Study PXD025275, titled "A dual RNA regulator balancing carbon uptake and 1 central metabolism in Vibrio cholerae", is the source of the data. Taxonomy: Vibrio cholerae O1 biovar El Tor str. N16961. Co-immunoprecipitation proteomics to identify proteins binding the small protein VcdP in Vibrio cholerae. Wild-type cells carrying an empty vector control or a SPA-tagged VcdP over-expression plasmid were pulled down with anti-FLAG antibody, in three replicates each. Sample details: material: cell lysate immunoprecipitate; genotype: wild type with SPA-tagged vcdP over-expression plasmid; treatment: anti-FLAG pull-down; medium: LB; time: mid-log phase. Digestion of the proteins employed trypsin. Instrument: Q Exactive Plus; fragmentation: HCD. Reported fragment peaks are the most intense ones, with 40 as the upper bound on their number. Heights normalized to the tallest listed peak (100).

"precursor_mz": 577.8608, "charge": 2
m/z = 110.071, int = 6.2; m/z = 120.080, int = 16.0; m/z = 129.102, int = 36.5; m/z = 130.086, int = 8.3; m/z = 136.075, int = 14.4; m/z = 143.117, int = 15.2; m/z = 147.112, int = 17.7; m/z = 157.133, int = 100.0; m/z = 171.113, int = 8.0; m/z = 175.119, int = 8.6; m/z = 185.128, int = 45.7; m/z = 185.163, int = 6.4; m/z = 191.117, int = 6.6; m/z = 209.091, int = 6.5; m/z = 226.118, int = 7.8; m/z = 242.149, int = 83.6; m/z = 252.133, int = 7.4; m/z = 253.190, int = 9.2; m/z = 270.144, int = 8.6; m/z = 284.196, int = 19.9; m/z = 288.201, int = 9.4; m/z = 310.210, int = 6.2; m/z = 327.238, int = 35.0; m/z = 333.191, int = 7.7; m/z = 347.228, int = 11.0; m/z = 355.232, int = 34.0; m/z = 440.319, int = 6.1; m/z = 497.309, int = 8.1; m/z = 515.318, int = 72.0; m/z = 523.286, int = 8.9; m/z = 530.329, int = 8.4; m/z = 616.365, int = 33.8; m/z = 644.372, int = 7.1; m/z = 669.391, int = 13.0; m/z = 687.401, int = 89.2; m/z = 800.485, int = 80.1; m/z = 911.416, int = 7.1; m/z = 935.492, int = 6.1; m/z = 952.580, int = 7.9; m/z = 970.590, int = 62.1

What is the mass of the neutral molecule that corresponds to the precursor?
1153.707 Da, the result of (m/z minus 1.00728) times 2.

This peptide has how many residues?
Residue count: 12.

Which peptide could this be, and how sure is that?
AIGLIATPATVK [0.99]

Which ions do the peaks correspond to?
157.133: a2; 687.401: y7; 242.149: b3; 800.485: y8; 515.318: y5; 970.590: y10; 185.128: b2; 129.102: y1-H2O; 327.238: a4; 355.232: b4; 616.365: y6; 284.196: IGL internal; 147.112: y1; 143.117: IG-CO internal; 669.391: y7-H2O; 347.228: y3; 270.144: ATP internal; 130.086: y1-NH3; 497.309: y5-H2O; 171.113: IG internal; 952.580: y10-H2O; 252.133: ATP-H2O internal

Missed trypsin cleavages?
Count: 0.

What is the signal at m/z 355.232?
m/z 355.232 is b4: the first 4 residues (AIGL), charge 1+.

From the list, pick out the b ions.
b2, b3 and b4.